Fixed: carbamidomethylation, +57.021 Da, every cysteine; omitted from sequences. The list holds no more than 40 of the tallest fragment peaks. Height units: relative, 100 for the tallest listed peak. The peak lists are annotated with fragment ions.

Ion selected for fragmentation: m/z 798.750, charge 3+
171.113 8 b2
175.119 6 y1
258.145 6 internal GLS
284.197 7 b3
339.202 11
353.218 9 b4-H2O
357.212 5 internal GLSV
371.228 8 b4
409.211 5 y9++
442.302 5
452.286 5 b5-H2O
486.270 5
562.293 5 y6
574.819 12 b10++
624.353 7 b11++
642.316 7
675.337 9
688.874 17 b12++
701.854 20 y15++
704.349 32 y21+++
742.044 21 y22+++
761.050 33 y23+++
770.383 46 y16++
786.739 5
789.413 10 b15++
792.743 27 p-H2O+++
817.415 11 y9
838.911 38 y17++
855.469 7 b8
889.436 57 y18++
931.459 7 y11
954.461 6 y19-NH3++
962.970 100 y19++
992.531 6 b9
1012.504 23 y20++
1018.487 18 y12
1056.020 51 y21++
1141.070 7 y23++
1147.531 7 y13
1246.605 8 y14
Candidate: LGLSVFTHHRVESGGPGTSAASAR
How sure: confident
Modified residues: none; Monoisotopic mass: 2393.2200 Da; Share of listed intensity explained: 94%; Cleavages seen: 16 of 23; From protein: Multiple myeloma tumor-associated protein 2 (MMTAG2, Q9BU76)

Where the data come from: The origin of the sample is Homo sapiens. Conditions of this sample: strain: HEK293T; material: cells. Digestion of the proteins employed trypsin. Fragmented by HCD.